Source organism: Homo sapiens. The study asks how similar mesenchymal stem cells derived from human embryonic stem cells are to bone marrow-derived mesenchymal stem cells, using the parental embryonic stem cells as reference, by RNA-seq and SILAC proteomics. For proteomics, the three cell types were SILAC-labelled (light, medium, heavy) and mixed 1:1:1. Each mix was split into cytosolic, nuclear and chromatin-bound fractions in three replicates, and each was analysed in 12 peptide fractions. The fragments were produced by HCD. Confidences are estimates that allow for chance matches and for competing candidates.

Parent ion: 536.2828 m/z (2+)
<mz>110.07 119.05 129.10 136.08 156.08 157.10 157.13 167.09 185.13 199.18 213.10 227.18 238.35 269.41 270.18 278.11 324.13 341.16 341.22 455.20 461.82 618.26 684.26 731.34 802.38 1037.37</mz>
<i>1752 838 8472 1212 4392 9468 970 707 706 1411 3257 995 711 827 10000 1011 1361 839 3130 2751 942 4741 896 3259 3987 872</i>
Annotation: 156.08 y1 +H | 213.10 y2 +G | 341.16 y3 +Q | 455.20 y4 +N | 618.26 y5 +Y | 731.34 y6 +L | 802.38 y7 +A | 157.10 b1 +[Carbamyl]-L | 270.18 b2 +L | 341.22 b3 +A | 324.13 y3-NH3 | 129.10 a1 | 157.13 internal-LA-CO | 185.13 internal-LA | 278.11 internal-YN | 110.07 H immonium | 136.08 Y immonium
Likeliest peptide: [Carbamyl]-LLALYNQGH
How sure: 99%
PTMs: carbamylation on the N-terminus | Formula: C48H74N14O14 | Calculated monoisotopic mass: 1070.5509 Da | Protein match: Synaptic vesicle membrane protein VAT-1 homolog (VAT1, Q99536)